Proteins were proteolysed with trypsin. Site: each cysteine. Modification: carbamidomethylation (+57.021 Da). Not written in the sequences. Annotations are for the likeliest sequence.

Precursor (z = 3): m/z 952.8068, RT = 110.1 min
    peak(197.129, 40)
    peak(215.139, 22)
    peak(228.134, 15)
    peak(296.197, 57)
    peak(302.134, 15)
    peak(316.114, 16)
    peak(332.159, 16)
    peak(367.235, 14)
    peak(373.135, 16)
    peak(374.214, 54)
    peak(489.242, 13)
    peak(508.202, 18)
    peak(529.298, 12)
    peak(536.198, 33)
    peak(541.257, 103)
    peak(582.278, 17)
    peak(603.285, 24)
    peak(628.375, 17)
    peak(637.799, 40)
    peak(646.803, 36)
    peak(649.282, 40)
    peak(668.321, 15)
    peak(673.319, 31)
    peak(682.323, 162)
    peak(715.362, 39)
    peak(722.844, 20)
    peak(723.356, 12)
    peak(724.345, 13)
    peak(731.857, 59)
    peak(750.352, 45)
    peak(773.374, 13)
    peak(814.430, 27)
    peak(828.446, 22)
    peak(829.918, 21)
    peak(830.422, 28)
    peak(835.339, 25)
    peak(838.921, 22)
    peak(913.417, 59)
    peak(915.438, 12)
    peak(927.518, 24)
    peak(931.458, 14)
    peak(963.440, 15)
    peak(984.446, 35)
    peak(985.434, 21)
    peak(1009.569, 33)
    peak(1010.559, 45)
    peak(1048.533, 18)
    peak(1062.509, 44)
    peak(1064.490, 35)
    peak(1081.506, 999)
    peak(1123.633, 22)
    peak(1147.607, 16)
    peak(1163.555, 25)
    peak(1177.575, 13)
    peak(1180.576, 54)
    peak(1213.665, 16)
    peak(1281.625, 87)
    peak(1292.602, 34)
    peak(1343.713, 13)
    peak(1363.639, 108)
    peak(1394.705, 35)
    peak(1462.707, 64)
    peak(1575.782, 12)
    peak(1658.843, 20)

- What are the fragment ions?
  197.129 internal-VP, 215.139 internal-IT, 302.134 internal-TEA, 316.114 b3+, 332.159 internal-PAY, 373.135 b4+, 374.214 y3+, 489.242 y4+, 508.202 a5+, 536.198 b5+, 541.257 y9++, 582.278 b11++, 603.285 y5+, 637.799 b12-H2O++, 646.803 b12++, 649.282 b6+, 673.319 b13-H2O++, 682.323 b13++, 722.844 b14-H2O++, 731.857 b14++, 750.352 y6+, 829.918 b16-H2O++, 830.422 b16-H2O++ iso1, 835.339 b8+, 838.921 b16++, 913.417 y7+, 963.440 b9+, 984.446 y8+, 1062.509 b10+, 1081.506 y9+, 1163.555 b11+, 1180.576 y10+, 1281.625 y11+, 1292.602 b12+, 1363.639 b13+, 1394.705 y12+, 1462.707 b14+, 1575.782 b15+

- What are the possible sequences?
  DAEGYLGEKVTEAVITVPAYFNDAQR 99%